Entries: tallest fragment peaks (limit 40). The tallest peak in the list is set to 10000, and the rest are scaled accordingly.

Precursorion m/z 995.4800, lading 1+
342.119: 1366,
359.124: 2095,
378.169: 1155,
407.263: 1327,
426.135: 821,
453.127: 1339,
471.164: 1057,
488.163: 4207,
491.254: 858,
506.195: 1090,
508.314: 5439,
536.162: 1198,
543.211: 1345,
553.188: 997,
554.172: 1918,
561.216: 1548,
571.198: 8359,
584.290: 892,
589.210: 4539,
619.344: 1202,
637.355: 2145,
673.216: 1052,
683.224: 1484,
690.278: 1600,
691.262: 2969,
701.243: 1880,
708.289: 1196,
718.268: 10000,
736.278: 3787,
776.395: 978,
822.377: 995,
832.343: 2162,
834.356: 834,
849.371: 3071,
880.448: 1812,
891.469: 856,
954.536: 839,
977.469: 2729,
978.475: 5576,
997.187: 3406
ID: DNEETFLK, probability 99%
Molecular formula: C43H66N10O17 | Calculated monoisotopic mass: 994.4607 Da | Mass error: +12.0 ppm | Share of listed intensity explained: 63% | Organism: Homo sapiens | Neutral mass: 994.473 Da
Peaks accounted for:
359.124,b3
378.169,int ETF
407.263,y3
488.163,b4
491.254,int ETFL
508.314,y4
561.216,a5
571.198,b5-H2O
589.210,b5
619.344,y5-H2O
637.355,y5
708.289,a6
718.268,b6-H2O
736.278,b6
832.343,b7-NH3
849.371,b7
880.448,y7
977.469,precursor-H2O

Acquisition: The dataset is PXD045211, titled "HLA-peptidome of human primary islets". Sample species: Homo sapiens. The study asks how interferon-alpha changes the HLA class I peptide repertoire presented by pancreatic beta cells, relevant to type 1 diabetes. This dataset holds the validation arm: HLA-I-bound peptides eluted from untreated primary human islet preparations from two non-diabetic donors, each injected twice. Experimental condition: material: pancreatic islets; clinical group: non-diabetic donor; treatment: none (untreated); extract: HLA class I-bound peptides (W6/32 immunoprecipitation). Protease treatment was omitted before the peptides were measured. The instrument used was timsTOF SCP.